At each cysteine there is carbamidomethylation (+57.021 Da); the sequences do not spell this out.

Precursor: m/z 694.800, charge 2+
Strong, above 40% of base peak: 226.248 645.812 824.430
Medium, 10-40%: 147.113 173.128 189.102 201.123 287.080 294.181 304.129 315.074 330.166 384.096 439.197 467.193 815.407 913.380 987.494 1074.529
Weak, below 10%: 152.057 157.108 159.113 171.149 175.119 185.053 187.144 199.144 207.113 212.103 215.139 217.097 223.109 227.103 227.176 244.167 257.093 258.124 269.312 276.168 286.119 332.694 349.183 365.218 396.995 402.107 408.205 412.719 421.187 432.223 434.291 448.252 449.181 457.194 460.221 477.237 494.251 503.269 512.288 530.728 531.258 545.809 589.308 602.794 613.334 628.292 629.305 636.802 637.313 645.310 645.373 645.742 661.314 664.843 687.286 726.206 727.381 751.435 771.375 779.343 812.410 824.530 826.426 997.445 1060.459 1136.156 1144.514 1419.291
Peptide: S(ph)FSYPNTFAFK [near certain]
Mods: phosphorylation on S1
Calculated monoisotopic mass: 1387.5850 Da
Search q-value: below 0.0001
Identified fragments: 147.113 y1; 294.181 y2; 365.218 y3; 512.288 y4; 613.334 y5; 727.381 y6; 824.430 y7; 412.719 y7(2+); 987.494 y8; 494.251 y8(2+); 1074.529 y9; 315.074 b2; 402.107 b3; 276.168 y2-18; 217.097 b2-98; 304.129 b3-98; 384.096 b3-18; 467.193 b4-98; 779.343 b7-98; 997.445 b9-98; 1144.514 b10-98; 287.080 a2; 645.812 prec-98(2+); 212.103 int(PN); 460.221 int(PNTF); 531.258 int(PNTFA)

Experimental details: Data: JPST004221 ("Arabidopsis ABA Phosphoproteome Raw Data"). Taxonomy: Arabidopsis thaliana. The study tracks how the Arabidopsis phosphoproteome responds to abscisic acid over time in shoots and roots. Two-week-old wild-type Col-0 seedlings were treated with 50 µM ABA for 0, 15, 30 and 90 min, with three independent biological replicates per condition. Conditions of this sample: strain: Col-0; genotype: wild type; material: root; treatment: abscisic acid (ABA); dose: 50 µM; time: 0 min; extract: phosphopeptide enrichment (HAMMOC). Proteins were cut into peptides with trypsin. Mass spectrometer: Q Exactive. Fragmentation method: HCD.